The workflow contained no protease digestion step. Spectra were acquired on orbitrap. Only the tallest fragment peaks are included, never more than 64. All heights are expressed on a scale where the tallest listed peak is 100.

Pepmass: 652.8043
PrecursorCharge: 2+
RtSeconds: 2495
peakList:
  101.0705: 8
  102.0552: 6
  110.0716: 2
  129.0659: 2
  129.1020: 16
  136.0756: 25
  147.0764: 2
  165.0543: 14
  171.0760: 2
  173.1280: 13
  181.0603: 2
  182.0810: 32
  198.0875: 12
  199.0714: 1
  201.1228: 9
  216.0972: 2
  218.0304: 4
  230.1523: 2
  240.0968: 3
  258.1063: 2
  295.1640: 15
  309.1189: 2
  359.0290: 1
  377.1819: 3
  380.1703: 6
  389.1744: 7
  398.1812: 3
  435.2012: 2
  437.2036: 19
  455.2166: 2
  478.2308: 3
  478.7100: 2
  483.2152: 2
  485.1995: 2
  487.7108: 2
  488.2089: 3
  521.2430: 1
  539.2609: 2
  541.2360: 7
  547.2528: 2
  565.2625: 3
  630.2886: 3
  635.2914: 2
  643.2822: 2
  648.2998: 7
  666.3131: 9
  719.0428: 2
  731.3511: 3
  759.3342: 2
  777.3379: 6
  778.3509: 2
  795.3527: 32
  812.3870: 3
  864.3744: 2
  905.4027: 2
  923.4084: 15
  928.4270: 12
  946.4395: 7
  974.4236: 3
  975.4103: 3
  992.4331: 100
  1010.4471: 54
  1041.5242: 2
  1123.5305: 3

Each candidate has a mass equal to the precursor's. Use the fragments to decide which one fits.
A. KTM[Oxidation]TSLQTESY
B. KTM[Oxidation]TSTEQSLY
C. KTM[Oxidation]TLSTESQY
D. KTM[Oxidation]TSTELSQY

Final answer: B, KTM[Oxidation]TSTEQSLY. Count of matched b and y ions: 7 for A, 13 for B, 6 for C and 10 for D.

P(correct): 0.99
Interpreted peaks: 101.0705 immonium Q | 102.0552 immonium E | 136.0756 immonium Y | 173.1280 int(SL-CO) | 182.0810 y1 | 198.0875 int(QS-H2O) | 201.1228 int(SL) | 216.0972 int(QS) | 230.1523 b2 | 240.0968 int(EQ-H2O) | 258.1063 int(EQ) | 295.1640 y2 | 377.1819 b3 | 389.1744 b7-H2O²⁺ | 398.1812 b7²⁺ | 478.2308 b4 | 547.2528 b5-H2O | 565.2625 b5 | 648.2998 b6-H2O | 666.3131 b6 | 777.3379 b7-H2O | 795.3527 b7 | 905.4027 b8-H2O | 923.4084 b8 | 928.4270 y8 | 992.4331 b9-H2O | 1010.4471 b9 | 1123.5305 b10